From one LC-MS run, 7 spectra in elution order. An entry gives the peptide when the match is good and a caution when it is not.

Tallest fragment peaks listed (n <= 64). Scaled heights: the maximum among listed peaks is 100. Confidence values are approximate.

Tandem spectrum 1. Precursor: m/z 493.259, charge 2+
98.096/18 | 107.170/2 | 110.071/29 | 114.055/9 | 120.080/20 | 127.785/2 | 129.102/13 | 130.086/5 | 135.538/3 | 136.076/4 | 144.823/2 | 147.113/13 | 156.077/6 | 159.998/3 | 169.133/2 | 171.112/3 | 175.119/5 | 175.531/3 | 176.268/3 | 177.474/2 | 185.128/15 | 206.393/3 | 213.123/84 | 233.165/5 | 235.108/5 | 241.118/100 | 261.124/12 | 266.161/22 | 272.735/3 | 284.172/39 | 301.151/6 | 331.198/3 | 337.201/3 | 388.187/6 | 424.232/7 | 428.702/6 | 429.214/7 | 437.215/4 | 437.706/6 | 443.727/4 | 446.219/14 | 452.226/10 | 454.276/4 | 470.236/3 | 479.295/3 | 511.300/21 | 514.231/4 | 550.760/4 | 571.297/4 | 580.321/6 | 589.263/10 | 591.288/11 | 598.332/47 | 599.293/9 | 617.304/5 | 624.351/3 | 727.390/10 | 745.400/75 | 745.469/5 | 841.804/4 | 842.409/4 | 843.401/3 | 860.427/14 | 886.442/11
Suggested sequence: [+26.0157]-VDFSGGIHK (confidence 90%)
Bond coverage: 8 of 8
Matched peaks: [(98.096, "a1"), (110.071, "Imm-H"), (120.080, "Imm-F"), (129.102, "y1-18"), (130.086, "y1-17"), (147.113, "y1"), (171.112, "internal GI"), (213.123, "a2"), (235.108, "internal FS"), (241.118, "b2"), (266.161, "y2-18"), (284.172, "y2"), (388.187, "b3"), (454.276, "y4"), (511.300, "y5"), (514.231, "b5-18"), (580.321, "y6-18"), (589.263, "b6"), (598.332, "y6"), (727.390, "y7-18"), (745.400, "y7"), (842.409, "y8-18"), (843.401, "y8-17"), (860.427, "y8")]

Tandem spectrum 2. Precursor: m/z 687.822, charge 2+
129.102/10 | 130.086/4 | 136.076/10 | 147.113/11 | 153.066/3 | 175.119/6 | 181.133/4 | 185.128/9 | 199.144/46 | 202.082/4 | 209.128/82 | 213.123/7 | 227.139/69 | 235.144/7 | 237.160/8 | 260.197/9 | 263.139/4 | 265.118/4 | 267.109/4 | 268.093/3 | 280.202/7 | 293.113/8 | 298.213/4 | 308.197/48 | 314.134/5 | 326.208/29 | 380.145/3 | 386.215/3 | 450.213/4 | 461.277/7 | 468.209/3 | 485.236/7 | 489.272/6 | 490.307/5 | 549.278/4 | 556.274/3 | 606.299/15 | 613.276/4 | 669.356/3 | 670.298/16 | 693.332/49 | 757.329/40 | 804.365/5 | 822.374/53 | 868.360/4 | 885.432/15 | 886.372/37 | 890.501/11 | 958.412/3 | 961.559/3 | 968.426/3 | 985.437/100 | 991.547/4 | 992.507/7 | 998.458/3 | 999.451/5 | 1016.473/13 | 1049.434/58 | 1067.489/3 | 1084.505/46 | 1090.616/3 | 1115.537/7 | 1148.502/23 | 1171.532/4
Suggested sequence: [+26.0157]-LSVYESGYQM[+15.9949]R (confidence 85%); else something else (confidence 15%)
Bond coverage: 8 of 10
Matched peaks: [(136.076, "Imm-Y"), (175.119, "y1"), (199.144, "a2"), (209.128, "b2-18"), (227.139, "b2"), (235.144, "internal VY-28"), (263.139, "internal VY"), (265.118, "internal YE-28"), (293.113, "internal YE"), (298.213, "a3"), (308.197, "b3-18"), (326.208, "b3"), (380.145, "internal YES"), (386.215, "y3-64"), (450.213, "y3"), (461.277, "a4"), (489.272, "b4"), (549.278, "y4-64"), (606.299, "y5-64"), (613.276, "y4"), (670.298, "y5"), (693.332, "y6-64"), (757.329, "y6"), (822.374, "y7-64"), (868.360, "y7-18"), (886.372, "y7"), (985.437, "y8-64"), (1049.434, "y8"), (1084.505, "y9-64"), (1148.502, "y9"), (1171.532, "y10-64")]

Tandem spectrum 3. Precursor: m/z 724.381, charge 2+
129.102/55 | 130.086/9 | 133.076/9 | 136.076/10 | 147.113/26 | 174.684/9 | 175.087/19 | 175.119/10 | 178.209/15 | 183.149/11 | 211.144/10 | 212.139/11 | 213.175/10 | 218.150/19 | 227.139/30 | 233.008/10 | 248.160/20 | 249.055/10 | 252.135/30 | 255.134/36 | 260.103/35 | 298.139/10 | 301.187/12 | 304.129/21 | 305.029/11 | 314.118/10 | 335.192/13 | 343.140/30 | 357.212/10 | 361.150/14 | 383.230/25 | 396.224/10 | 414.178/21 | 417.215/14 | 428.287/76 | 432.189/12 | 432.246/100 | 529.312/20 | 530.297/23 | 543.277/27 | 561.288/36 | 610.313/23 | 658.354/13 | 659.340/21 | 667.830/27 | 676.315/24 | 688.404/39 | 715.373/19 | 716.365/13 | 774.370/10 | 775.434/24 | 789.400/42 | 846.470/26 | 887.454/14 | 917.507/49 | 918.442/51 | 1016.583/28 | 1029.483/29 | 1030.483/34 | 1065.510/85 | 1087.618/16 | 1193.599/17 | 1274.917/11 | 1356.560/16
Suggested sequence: W[+15.9949]GTAVAASPYPIAK (confidence 75%); else something else (confidence 25%)
Matched peaks: [(129.102, "y1-18"), (130.086, "y1-17"), (136.076, "Imm-Y"), (147.113, "y1"), (175.087, "a1"), (218.150, "y2"), (260.103, "b2"), (343.140, "b3-18"), (361.150, "b3"), (414.178, "b4-18"), (428.287, "y4"), (432.189, "b4"), (688.404, "y6"), (715.373, "precursor-18(2+)"), (775.434, "y7"), (846.470, "y8"), (917.507, "y9"), (1016.583, "y10"), (1087.618, "y11")]

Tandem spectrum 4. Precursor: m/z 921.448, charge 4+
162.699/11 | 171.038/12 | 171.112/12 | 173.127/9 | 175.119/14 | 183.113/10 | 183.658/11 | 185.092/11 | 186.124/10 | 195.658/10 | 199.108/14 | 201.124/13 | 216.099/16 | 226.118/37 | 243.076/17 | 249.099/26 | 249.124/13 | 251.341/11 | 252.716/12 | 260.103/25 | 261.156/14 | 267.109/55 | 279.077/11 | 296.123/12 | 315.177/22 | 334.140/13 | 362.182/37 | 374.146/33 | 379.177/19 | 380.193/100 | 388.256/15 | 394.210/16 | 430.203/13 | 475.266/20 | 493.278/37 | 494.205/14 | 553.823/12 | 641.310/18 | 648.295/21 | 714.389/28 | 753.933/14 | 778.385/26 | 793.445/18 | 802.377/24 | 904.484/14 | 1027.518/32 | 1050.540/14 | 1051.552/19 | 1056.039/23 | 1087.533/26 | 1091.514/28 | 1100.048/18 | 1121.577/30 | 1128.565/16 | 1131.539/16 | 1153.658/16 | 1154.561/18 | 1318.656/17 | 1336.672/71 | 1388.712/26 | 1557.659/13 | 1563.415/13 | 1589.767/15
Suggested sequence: EHIIPQSVFNEQSPMVADAHFITPTDGKVN[+0.9840]GM[+15.9949]R (confidence 90%)
Elemental formula: C160H248N44O52S2
Bond coverage: 12 of 32
Matched peaks: [(175.119, "y1"), (249.099, "b2-18"), (267.109, "b2"), (315.177, "y3-64"), (362.182, "b3-18"), (379.177, "y3"), (380.193, "b3"), (394.210, "b7-18(2+)"), (430.203, "y4-64"), (475.266, "b4-18"), (493.278, "b4"), (494.205, "y4"), (714.389, "y7-64"), (778.385, "y7"), (904.484, "b8"), (1027.518, "y10-64"), (1051.552, "b9"), (1087.533, "y20(2+)"), (1091.514, "y10"), (1128.565, "y11-64"), (1388.712, "y13-64"), (1589.767, "y14")]

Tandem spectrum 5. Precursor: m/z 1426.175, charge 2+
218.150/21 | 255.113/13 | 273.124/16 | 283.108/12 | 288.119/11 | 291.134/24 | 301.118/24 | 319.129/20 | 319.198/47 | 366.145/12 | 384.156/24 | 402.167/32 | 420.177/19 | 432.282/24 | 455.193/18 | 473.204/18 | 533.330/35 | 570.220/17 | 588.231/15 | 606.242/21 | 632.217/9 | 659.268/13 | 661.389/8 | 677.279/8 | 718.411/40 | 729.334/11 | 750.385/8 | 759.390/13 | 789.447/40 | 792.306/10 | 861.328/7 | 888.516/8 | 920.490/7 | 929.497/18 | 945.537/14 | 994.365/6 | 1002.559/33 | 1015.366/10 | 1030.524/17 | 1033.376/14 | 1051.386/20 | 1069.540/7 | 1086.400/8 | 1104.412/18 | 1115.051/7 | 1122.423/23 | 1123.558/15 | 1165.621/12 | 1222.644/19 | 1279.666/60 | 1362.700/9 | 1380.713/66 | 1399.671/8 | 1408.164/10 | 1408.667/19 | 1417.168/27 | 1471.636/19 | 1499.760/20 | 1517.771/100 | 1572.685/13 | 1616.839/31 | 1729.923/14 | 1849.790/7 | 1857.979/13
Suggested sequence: [+42.0106]-EFTADADSDGALVHTGGYGGVAGQTLTAK (confidence 85%); else something else (confidence 15%)
Elemental formula: C122H187N33O46
Bond coverage: 24 of 28
Matched peaks: [(218.150, "y2"), (288.119, "internal TAD"), (291.134, "a2"), (301.118, "b2-18"), (319.129, "b2"), (319.198, "y3"), (402.167, "b3-18"), (420.177, "b3"), (432.282, "y4"), (473.204, "b4-18"), (533.330, "y5"), (588.231, "b5-18"), (606.242, "b5"), (659.268, "b6-18"), (661.389, "y6"), (677.279, "b6"), (718.411, "y7"), (750.385, "y16-18(2+)"), (759.390, "y16(2+)"), (789.447, "y8"), (792.306, "b7"), (861.328, "b8-18"), (888.516, "y9"), (920.490, "y20-18(2+)"), (929.497, "y20(2+)"), (945.537, "y10"), (994.365, "b9"), (1002.559, "y11"), (1030.524, "y22(2+)"), (1033.376, "b10-18"), (1051.386, "b10"), (1104.412, "b11-18"), (1115.051, "y24-17(2+)"), (1122.423, "b11"), (1123.558, "y24(2+)"), (1165.621, "y12"), (1222.644, "y13"), (1279.666, "y14"), (1362.700, "y15-18"), (1380.713, "y15"), (1417.168, "precursor-18(2+)"), (1471.636, "b14"), (1499.760, "y16-18"), (1517.771, "y16"), (1572.685, "b15"), (1616.839, "y17"), (1729.923, "y18"), (1849.790, "b18"), (1857.979, "y20")]

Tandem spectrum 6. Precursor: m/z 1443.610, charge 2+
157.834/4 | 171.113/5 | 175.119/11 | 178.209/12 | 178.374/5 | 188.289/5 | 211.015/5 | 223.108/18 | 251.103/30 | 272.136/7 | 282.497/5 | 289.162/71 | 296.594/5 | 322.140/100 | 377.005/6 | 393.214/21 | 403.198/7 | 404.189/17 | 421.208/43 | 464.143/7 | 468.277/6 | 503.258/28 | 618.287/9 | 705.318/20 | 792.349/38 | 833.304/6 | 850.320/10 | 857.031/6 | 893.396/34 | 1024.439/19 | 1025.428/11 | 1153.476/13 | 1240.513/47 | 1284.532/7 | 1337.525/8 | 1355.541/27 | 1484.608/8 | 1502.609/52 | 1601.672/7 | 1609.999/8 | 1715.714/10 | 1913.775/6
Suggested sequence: SYAVIGETM[+15.9949]SDNVFDSEMTSSDVDNR as its M+1 isotope (confidence 99%)
Elemental formula: C117H181N31O50S2
Bond coverage: 18 of 25
Matched peaks: [(171.113, "internal AV"), (175.119, "y1"), (223.108, "a2"), (251.103, "b2"), (272.136, "y2-17"), (289.162, "y2"), (322.140, "b3"), (393.214, "a4"), (403.198, "b4-18"), (404.189, "y3"), (421.208, "b4"), (464.143, "internal M[+15.9949]SDN"), (503.258, "y4"), (618.287, "y5"), (705.318, "y6"), (792.349, "y7"), (893.396, "y8"), (1024.439, "y9"), (1153.476, "y10"), (1240.513, "y11"), (1284.532, "b12"), (1337.525, "y12-18"), (1355.541, "y12"), (1484.608, "y13-18"), (1502.609, "y13"), (1601.672, "y14"), (1715.714, "y15")]

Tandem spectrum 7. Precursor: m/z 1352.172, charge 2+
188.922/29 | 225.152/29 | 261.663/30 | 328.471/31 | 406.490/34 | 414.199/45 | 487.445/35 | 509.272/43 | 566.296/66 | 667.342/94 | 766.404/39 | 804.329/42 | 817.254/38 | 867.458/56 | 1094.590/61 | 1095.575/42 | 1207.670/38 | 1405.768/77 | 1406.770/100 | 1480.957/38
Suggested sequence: GFFGFN[+0.9840]GQLSQNPTLNLTVTGSQFK (confidence 70%); else GFFGFNGQLSQN[+0.9840]PTLNLTVTGSQFK (confidence 15%); else something else (confidence 15%)
Matched peaks (first sequence): [(414.199, "internal N[+0.9840]GQL"), (509.272, "y4"), (566.296, "y5"), (667.342, "y6"), (766.404, "y7"), (867.458, "y8"), (1094.590, "y10"), (1207.670, "y11"), (1405.768, "y13"), (1406.770, "y13+i")]

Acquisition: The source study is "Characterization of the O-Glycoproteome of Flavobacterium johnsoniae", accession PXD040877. Derived from Flavobacterium johnsoniae UW101. The sample: strain: UW101; extract: SDS-PAGE gel bands, trypsin digest. Digestion was done with trypsin. Instrument = Orbitrap Fusion Lumos.